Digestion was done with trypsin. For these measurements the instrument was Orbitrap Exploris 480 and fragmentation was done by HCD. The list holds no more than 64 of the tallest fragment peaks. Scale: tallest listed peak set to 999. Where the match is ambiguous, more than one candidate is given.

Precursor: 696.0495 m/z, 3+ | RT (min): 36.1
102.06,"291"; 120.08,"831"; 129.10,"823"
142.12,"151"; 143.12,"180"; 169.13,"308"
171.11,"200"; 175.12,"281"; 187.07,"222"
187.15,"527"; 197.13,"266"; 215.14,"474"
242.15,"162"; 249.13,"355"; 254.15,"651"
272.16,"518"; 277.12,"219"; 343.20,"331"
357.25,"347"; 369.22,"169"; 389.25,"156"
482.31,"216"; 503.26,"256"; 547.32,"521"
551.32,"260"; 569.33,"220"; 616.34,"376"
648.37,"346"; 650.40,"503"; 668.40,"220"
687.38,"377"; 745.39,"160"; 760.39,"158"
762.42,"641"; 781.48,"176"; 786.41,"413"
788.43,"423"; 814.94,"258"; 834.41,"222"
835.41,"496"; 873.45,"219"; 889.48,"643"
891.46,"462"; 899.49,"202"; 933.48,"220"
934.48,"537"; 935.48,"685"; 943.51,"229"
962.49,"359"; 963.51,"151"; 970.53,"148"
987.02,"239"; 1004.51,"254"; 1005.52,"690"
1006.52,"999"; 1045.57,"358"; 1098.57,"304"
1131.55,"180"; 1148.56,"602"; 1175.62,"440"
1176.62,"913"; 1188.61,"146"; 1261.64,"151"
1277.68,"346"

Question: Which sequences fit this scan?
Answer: TKGEAAVEIAAGVTTALEQAR (almost certain)

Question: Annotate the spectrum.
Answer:
y1: 175.12
y4: 503.26
y5: 616.34
y6: 687.38
y7: 788.43
y8: 889.48
y10: 1045.57
b8: 786.41
b9: 899.49
b10: 970.53
b12: 1098.57
E immonium: 102.06

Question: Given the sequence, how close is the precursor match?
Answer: Against the calculated m/z of 696.0428, the error is +9.6 ppm.